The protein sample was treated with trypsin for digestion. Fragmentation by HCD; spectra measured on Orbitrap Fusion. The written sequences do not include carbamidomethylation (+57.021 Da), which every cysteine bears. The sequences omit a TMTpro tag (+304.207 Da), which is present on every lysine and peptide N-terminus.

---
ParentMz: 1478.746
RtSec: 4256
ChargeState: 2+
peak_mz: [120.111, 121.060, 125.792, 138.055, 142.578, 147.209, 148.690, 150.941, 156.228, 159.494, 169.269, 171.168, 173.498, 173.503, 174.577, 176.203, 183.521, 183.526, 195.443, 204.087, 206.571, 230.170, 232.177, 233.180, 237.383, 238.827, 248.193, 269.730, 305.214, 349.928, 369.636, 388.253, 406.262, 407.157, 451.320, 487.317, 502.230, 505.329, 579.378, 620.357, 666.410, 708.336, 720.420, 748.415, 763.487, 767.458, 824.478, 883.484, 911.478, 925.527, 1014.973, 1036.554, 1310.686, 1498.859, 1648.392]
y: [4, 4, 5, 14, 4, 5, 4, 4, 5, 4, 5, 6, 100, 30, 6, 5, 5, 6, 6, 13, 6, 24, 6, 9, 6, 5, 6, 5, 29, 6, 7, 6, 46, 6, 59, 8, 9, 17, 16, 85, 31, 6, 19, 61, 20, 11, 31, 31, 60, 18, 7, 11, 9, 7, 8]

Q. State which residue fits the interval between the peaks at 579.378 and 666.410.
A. A difference of 87.032 is observed; it matches serine (S), residue mass 87.032.

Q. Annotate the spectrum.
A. y1+ +K (451.320); y2+ +Q (579.378); y3+ +S (666.410); y4+ +T (767.458); y5+ +G (824.478); y6+ +T (925.527); y10+ (1310.686); b1+ +T (406.262); b2+ +V (505.329); b3+ +D (620.357); b4+ +Q (748.415); b5+ +Y (911.478); y7-NH3+ (1036.554); b2-H2O+ (487.317); a4+ (720.420); a5+ (883.484); internal DQY (407.157); internal PFGEA (502.230); whole tag (305.214)

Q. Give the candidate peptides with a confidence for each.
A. TVDQYPFGEAAYAADQTGTSQK
Confidence: 99%

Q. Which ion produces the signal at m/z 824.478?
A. m/z 824.478 is due to y5+, that is, the last 5 residues (GTSQK), charge 1+.

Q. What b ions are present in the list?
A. b1, b2, b3, b4 and b5.

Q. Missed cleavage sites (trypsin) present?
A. There are none.

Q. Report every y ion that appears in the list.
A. y1, y2, y3, y4, y5, y6 and y10.